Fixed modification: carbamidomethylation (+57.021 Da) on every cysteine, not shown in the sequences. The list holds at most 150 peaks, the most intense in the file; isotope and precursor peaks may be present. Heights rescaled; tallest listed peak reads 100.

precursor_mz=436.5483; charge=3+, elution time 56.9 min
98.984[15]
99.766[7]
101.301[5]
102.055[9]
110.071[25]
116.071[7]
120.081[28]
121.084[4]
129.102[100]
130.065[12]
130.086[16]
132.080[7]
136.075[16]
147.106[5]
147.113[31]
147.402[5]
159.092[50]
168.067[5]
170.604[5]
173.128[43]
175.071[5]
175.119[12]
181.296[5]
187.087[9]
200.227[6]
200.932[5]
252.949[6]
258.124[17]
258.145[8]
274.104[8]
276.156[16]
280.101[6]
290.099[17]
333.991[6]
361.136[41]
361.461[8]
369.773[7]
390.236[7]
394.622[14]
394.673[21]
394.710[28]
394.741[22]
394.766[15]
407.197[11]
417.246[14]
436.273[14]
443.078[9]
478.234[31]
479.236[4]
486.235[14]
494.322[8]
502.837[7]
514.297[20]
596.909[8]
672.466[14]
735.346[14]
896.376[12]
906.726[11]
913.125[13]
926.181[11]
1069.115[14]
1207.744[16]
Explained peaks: 147.113 is y1 | 276.156 is y2 | 407.197 is y3 | 478.234 is y4 | 735.346 is y6 | 175.071 is b2 | 290.099 is b3 | 361.136 is b4 | 129.102 is y1-H2O | 130.086 is y1-NH3 | 258.145 is y2-H2O | 274.104 is int SDA | 102.055 is imm E | 159.092 is imm W | 479.236 is y4+i
Possible sequences: {"SSDAIVAWAMEK": "99%"}
Monoisotopic mass: 1306.6227 Da | Error: +0.3 ppm

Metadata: The sample comes from Schistosoma mansoni. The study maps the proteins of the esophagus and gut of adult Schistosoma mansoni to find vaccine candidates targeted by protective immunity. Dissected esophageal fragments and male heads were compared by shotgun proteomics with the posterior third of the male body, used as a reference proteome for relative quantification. Sample conditions: material: esophageal fragment; time: adult, 45 days after mouse infection. Enzyme: trypsin.